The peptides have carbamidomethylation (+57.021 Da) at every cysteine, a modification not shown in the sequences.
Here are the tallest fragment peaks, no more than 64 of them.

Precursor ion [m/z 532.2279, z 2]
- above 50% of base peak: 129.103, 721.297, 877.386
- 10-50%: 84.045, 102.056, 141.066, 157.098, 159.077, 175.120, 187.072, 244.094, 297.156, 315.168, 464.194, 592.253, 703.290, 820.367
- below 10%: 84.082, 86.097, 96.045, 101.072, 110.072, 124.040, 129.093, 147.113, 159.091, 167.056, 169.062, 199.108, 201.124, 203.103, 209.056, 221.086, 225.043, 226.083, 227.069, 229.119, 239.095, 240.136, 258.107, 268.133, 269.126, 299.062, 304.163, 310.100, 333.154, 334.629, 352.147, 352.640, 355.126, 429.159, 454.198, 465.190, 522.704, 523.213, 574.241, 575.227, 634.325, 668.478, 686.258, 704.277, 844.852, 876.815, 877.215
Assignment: GEGVEQCER
Certainty: almost certain, 99%
Competing matches: nothing close
Precursor mass error: +1.2 ppm; Cleavages seen: 7 of 8; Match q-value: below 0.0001; Protein match: Endoplasmic reticulum-Golgi intermediate compartment protein (FUG_LOCUS431738, A0A2H3FZM7); Protein's organism: Gibberella zeae
Peak assignments:
imm. E-18	84.045
imm. Q	101.072
imm. E	102.056
internal GV-28	129.103
internal GV	157.098
a_2	159.077
b_2-18	169.062
y_1	175.120
b_2	187.072
internal VE-28	201.124
b_3-18	226.083
internal VE	229.119
b_3	244.094
internal EQ	258.107
y_2	304.163
y_5-18^2	352.147
y_5-17^2	352.640
b_5-18	454.198
y_3	464.194
y_4-18	574.241
y_4-17	575.227
y_4	592.253
y_5-18	703.290
y_5-17	704.277
y_5	721.297
y_6	820.367
y_7	877.386

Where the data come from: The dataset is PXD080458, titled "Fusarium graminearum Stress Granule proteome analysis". Sample species: Fusarium graminearum. Experimental condition: extract: stress granule-enriched fraction. Proteins were digested with trypsin. Analysis was carried out on Q Exactive.